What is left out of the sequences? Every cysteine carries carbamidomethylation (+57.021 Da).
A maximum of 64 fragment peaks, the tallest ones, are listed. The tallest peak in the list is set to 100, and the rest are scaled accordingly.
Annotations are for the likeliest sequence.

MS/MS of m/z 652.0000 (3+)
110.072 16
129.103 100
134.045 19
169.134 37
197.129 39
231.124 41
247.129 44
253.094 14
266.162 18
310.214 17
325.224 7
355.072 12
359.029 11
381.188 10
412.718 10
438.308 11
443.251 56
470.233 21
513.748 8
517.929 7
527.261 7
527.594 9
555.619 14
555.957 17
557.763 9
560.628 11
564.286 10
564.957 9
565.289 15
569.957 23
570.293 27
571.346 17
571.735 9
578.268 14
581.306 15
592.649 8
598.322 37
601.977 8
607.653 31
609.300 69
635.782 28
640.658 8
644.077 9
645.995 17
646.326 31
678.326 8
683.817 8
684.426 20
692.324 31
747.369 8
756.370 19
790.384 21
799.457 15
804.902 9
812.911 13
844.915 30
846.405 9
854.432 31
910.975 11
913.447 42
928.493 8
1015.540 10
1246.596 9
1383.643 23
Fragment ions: immonium H = 110.072; y1 = 134.045; PV-CO internal = 169.134; PV internal = 197.129; y2 = 247.129; HD internal = 253.094; b2 = 266.162; PVI internal = 310.214; KPV internal = 325.224; b3 = 381.188; b7^2 = 412.718; LKPV internal = 438.308; y4 = 443.251; b8^2 = 470.233; b9^2 = 513.748; y5 = 571.346; b10^2 = 578.268; b5 = 581.306; y16^3 = 609.300; b11^2 = 635.782; precursor-H2O^3 = 645.995; precursor-NH3^3 = 646.326; b12-NH3^2 = 683.817; y6 = 684.426; b12^2 = 692.324; b13-H2O^2 = 747.369; b13^2 = 756.370; y7 = 799.457; b14^2 = 804.902; y15^2 = 844.915; b15^2 = 854.432; b16^2 = 910.975; y16^2 = 913.447; y8 = 928.493; y9 = 1015.540; b12 = 1383.643
Potential peptides:
- KHDSIKDDSEDLKPVID (confidence 0.99)
Precursor error: +4.6 ppm; Explained intensity: 61%; Bond coverage: 14 of 16; From protein: Protein kinase C zeta type (PRKCZ, Q05513); Protein positions: 220-236; Precursor neutral mass: 1952.978 Da; Residues whose order the peaks leave open: S4-I5, K6-D7

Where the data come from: Species sampled: Homo sapiens. Fragmentation = HCD.